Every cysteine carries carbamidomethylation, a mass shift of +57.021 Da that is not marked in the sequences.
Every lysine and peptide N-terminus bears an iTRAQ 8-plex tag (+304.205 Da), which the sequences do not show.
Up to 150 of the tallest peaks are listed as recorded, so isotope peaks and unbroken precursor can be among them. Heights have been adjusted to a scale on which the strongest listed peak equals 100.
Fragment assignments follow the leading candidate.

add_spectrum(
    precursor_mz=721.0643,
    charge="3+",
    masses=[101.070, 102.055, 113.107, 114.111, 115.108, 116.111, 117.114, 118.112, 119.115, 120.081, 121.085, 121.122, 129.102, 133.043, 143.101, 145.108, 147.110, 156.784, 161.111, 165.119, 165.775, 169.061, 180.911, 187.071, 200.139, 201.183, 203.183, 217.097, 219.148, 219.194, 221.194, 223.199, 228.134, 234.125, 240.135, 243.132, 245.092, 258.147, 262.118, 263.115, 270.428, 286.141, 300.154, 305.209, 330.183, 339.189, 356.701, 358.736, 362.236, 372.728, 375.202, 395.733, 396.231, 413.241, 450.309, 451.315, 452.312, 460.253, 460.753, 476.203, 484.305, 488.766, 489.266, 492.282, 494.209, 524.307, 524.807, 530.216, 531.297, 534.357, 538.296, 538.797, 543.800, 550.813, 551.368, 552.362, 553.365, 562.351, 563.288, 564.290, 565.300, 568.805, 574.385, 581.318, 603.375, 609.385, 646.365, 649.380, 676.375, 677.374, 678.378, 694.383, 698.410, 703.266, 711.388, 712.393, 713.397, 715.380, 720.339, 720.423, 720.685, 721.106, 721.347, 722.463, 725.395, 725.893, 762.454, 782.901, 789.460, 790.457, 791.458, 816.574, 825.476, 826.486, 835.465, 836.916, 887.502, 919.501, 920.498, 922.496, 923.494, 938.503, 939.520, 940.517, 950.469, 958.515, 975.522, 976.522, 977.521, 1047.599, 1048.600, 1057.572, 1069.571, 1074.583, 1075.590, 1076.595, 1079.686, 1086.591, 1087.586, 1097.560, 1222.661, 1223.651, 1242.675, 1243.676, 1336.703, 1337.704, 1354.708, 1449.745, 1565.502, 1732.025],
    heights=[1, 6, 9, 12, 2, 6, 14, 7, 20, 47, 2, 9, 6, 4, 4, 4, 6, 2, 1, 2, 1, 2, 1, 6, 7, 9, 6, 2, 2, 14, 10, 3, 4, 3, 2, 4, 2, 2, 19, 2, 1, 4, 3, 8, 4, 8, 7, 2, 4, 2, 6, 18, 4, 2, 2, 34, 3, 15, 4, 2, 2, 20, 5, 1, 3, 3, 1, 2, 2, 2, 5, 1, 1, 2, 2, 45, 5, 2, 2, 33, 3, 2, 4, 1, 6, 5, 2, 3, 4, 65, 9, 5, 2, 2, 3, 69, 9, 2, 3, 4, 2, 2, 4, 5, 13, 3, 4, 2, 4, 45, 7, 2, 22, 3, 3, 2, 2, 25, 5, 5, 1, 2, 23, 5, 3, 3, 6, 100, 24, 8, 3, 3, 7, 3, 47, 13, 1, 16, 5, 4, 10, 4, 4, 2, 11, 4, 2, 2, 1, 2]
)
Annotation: {"102.055": "immonium E", "113.107": "reporter ion", "114.111": "reporter ion", "115.108": "reporter ion", "116.111": "reporter ion", "117.114": "reporter ion", "118.112": "reporter ion", "119.115": "reporter ion", "121.122": "reporter ion", "133.043": "immonium C(cam)", "169.061": "internal EG-18", "187.071": "internal EG", "200.139": "internal NL-28", "228.134": "internal NL", "234.125": "internal FN-28", "243.132": "internal IE", "262.118": "internal FN", "286.141": "internal EGV", "300.154": "internal IEG", "305.209": "tag ion", "356.701": "y_3^2", "362.236": "b_1", "375.202": "internal FNL", "413.241": "y_4^2", "451.315": "y_1", "534.357": "y_2-18", "543.800": "y_6^2", "552.362": "y_2", "553.365": "y_2 isotope", "564.290": "b_3", "649.380": "a_4", "677.374": "b_4", "678.378": "b_4 isotope", "694.383": "y_3-18", "712.393": "y_3", "713.397": "y_3 isotope", "715.380": "p-17^3", "790.457": "b_5", "791.458": "b_5 isotope", "825.476": "y_4", "826.486": "y_4 isotope", "919.501": "b_6", "920.498": "b_6 isotope", "922.496": "y_5-17", "923.494": "y_5-17 isotope", "939.520": "y_5", "940.517": "y_5 isotope", "958.515": "b_7-18", "976.522": "b_7", "977.521": "b_7 isotope", "1047.599": "a_8", "1048.600": "a_8 isotope", "1057.572": "b_8-18", "1069.571": "y_6-17", "1075.590": "b_8", "1076.595": "b_8 isotope", "1086.591": "y_6", "1087.586": "y_6 isotope", "1222.661": "b_9", "1242.675": "y_8", "1243.676": "y_8 isotope", "1336.703": "b_10", "1337.704": "b_10 isotope"}
Likeliest peptide: GSDLIEGVFNLCTK
Confidence in the match: confident
Other candidates: none
Elemental formula: C81[13C]14H157N23[15N]2O29S; Theoretical neutral mass: 2160.1710 Da; Mass error: +0.0 ppm; Matched intensity: 70%; Precursor neutral mass: 2160.171 Da

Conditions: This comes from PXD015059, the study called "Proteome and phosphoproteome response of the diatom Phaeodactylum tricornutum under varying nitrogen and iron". Origin (species): Phaeodactylum tricornutum. Sample details: material: cells. Protein digestion was performed with trypsin. Mass spectrometer: LTQ Orbitrap Velos.